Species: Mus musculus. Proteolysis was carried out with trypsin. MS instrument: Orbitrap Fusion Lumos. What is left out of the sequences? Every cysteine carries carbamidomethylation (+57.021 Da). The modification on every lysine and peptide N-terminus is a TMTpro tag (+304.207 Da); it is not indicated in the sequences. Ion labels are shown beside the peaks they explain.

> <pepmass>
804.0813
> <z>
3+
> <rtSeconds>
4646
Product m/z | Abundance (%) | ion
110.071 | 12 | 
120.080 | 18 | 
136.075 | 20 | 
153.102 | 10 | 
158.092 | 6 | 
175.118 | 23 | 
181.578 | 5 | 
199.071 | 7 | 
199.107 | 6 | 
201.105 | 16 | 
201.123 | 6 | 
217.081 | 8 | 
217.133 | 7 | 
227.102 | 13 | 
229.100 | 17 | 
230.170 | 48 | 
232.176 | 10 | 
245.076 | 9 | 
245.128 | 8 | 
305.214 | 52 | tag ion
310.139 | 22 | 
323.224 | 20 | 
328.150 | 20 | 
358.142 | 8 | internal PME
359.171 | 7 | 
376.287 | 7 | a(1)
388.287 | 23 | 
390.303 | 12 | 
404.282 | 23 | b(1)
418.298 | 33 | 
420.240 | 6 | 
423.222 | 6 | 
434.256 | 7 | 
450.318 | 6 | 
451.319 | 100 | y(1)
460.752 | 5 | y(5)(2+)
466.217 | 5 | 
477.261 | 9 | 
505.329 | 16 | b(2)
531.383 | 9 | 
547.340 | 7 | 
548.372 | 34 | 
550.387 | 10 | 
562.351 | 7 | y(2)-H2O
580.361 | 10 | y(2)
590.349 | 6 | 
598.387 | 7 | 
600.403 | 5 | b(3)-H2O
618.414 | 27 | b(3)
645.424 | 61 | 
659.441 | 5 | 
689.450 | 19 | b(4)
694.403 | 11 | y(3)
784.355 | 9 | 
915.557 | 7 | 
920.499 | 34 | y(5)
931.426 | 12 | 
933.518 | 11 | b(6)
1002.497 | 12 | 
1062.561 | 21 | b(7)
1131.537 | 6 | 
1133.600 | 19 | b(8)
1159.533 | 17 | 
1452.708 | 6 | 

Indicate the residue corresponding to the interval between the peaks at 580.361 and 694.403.
Taking the difference yields 114.042, in agreement with asparagine (N), residue mass 114.043.

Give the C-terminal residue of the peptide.
Residue: lysine (K).

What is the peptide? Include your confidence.
VTLADEEAPMEPENEK
ID confidence: 0.99

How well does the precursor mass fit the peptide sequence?
Since the calculated m/z is 804.0816, the error works out to -0.4 ppm.

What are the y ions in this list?
y1, y2, y3 and y5.

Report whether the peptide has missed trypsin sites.
Zero missed sites.